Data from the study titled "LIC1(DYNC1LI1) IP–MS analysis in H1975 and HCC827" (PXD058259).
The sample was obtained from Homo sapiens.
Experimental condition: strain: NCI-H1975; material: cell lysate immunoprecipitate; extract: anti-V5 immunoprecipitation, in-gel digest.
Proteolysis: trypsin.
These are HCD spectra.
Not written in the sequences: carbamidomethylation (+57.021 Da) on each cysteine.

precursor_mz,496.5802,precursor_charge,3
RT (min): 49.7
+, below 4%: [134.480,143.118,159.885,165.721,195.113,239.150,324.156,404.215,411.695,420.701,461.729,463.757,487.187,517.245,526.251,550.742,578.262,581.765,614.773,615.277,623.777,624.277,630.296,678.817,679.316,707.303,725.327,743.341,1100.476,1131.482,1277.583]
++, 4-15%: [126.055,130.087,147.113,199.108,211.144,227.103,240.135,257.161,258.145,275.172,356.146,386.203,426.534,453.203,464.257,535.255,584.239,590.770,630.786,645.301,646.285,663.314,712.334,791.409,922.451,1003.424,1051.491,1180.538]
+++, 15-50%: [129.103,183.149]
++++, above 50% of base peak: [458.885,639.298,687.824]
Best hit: IPPEEMKQMEQK
Reliability: near certain, 99%
Modified residues: none | Elemental formula: C63H106N16O21S2 | Calculated monoisotopic mass: 1486.7160 Da | Precursor mass error: +1.9 ppm | Matched intensity: 87% | Cleavages seen: 11 of 11 | Source protein: Cytoplasmic dynein 1 light intermediate chain 1 (DYNC1LI1, Q9Y6G9) | Species: Homo sapiens
Peak annotations: 129.10 y1-H2O | 130.09 y1-NH3 | 147.11 y1 | 183.15 a2 | 195.11 int. PP | 199.11 int. PE-CO | 211.14 b2 | 227.10 int. PE | 257.16 y2-H2O | 258.15 y2-NH3 | 275.17 y2 | 324.16 int. PPE | 356.15 int. PEE | 386.20 y3-H2O | 404.22 y3 | 426.53 y10+++ | 458.89 y11+++ | 461.73 y7++ | 487.19 int. PEEM | 517.25 y4-H2O | 526.25 y8++ | 535.26 y4 | 581.77 y9-H2O++ | 584.24 int. PPEEM | 590.77 y9++ | 615.28 int. PEEMK | 630.30 y10-H2O++ | 630.79 y10-NH3++ | 639.30 y10++ | 645.30 y5-H2O | 646.29 y5-NH3 | 663.31 y5 | 678.82 y11-H2O++ | 679.32 b6-H2O | 687.82 y11++ | 712.33 int. PPEEMK | 743.34 int. PEEMKQ | 791.41 y6 | 922.45 y7 | 1051.49 y8 | 1180.54 y9 | 1277.58 y10